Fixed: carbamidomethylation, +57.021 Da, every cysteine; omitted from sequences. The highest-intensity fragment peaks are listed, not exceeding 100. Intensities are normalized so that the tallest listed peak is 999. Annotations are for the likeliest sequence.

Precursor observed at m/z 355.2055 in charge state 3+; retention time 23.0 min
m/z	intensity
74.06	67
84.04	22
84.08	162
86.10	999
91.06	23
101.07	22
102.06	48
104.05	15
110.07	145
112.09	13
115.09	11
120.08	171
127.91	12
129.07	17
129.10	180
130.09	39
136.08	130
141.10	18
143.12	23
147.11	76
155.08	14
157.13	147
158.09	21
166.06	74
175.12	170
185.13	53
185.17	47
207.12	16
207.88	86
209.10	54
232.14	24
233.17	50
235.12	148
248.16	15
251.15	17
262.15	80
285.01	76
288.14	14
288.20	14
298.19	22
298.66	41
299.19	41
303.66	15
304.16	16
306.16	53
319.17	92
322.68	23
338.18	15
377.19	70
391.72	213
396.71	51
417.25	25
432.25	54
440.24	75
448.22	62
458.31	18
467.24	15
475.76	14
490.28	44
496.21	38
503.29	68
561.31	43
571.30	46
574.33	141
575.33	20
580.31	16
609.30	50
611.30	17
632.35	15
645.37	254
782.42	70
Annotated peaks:
m/z 175.12: y1 +R
m/z 262.15: y2 +S
m/z 319.17: y3 +G
m/z 432.25: y4 +L
m/z 503.29: y5 +A
m/z 574.33: y6 +A
m/z 645.37: y7 +A
m/z 782.42: y8 +H
m/z 391.72: y8++
m/z 440.24: y9++ +P
m/z 475.76: y10++ +A
m/z 185.13: b2 +IA
m/z 490.28: b5 +PHA
m/z 561.31: b6 +A
m/z 632.35: b7 +A
m/z 158.09: y1-NH3
m/z 157.13: a2
m/z 207.12: PH-CO internal
m/z 209.10: HA internal
m/z 235.12: PH internal
m/z 306.16: APH internal
m/z 377.19: APHA internal
m/z 86.10: immonium L/I
m/z 110.07: immonium H
m/z 112.09: immonium R-NH3
Ranked matches:
1. IAPHAAALGSR	very high
Intensity explained: 60%
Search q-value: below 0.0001

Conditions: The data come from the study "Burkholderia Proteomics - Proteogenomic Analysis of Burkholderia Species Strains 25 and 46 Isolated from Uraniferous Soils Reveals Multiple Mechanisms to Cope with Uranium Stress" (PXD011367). organism=Burkholderia sp. H5.7(2011). Sample details: strain: SRS-46; genome: SAMN08567954; material: cells; treatment: untreated (no uranium); dose: 0 µM uranium; time: 1 day; medium: 4 M medium with 0.04% yeast extract. The protease used was trypsin. Spectrometer: Q Exactive.